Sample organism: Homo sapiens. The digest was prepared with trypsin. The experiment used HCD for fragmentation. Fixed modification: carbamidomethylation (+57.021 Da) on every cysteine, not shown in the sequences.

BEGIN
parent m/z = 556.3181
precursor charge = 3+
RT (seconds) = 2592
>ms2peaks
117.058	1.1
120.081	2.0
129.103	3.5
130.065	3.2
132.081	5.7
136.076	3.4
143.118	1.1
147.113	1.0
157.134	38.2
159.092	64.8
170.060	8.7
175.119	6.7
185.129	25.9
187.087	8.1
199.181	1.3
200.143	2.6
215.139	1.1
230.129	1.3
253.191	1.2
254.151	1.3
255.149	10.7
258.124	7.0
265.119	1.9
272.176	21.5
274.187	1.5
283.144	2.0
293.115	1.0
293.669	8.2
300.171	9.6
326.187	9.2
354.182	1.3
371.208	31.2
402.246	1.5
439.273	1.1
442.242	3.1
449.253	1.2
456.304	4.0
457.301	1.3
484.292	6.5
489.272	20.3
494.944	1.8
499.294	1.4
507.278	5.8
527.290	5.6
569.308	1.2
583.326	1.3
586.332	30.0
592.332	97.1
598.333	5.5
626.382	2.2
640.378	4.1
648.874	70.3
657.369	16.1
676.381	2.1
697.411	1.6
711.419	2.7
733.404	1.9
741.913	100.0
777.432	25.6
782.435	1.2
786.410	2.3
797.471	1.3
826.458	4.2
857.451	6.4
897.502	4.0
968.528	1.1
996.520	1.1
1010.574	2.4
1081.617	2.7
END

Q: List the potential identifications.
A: LAWLAVRAEAPSQVR
Conf.: firm, 99%

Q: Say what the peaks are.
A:
mz,ion
175.119,y1
274.187,y2
402.246,y3
586.332,y5
293.669,y5^2
657.369,y6
786.410,y7
857.451,y8
507.278,y9^2
592.332,y11^2
648.874,y12^2
741.913,y13^2
494.944,y13^3
777.432,y14^2
185.129,b2
371.208,b3
484.292,b4
1010.574,b9
1081.617,b10
569.308,y5-NH3
996.520,y9-NH3
583.326,y11-H2O^2
733.404,y13-NH3^2
157.134,a2
230.129,int(AW-CO)
258.124,int(AW)
272.176,int(WL-CO)
300.171,int(WL)
442.242,int(AWLA)
159.092,immonium W